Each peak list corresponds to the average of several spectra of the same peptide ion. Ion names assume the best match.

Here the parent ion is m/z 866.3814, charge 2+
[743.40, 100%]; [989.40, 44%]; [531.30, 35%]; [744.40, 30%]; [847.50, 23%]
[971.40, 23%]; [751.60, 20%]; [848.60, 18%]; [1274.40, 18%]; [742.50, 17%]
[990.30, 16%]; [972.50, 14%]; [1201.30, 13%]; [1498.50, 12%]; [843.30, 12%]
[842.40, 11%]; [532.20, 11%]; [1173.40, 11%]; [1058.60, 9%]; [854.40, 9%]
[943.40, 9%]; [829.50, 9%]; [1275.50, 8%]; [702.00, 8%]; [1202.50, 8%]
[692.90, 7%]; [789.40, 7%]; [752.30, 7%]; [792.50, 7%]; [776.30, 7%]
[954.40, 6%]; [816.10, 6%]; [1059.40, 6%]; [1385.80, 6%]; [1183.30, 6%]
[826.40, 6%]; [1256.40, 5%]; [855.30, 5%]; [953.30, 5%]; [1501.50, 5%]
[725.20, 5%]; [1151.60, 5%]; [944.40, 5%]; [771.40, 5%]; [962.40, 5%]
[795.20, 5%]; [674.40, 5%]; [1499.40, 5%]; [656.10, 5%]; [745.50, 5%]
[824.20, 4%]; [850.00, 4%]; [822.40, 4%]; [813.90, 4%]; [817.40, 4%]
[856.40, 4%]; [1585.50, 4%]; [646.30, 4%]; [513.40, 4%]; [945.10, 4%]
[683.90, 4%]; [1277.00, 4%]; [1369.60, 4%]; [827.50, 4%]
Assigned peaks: 531.30 (y5), 743.40 (y7 +PD), 943.40 (y9 +AE), 1058.60 (y10 +D), 1173.40 (y11 +D), 1274.40 (y12 +T), 702.00 (y13^2 +Q), 1501.50 (y14 +V), 751.60 (y14^2), 674.40 (b6), 789.40 (b7 +D), 989.40 (b9 +AE), 1201.30 (b11 +PD), 1369.60 (b13 +PA), 1498.50 (b14 +E), 1585.50 (b15 +S), 854.40 (y8-H2O), 1256.40 (y12-H2O), 742.50 (y14-H2O^2), 771.40 (b7-H2O), 842.40 (b8-H2O), 843.30 (b8-NH3), 971.40 (b9-H2O), 1183.30 (b11-H2O), 532.20 (y5+i), 744.40 (y7+i), 944.40 (y9+i), 972.50 (b9-H2O+i), 990.30 (b9+i), 1059.40 (y10+i), 1202.50 (b11+i), 1275.50 (y12+i), 1499.40 (b14+i)
Putative IDs:
1. TEVQTDDAEPDPAESK	99%
Intensity explained: 72% | Stretches of unproven order: T1-E2, A8-E9, P10-D11, P12-A13

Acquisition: The material is from Rattus norvegicus. These are CID spectra. MS2 resolution: low (0.5 m/z tolerance).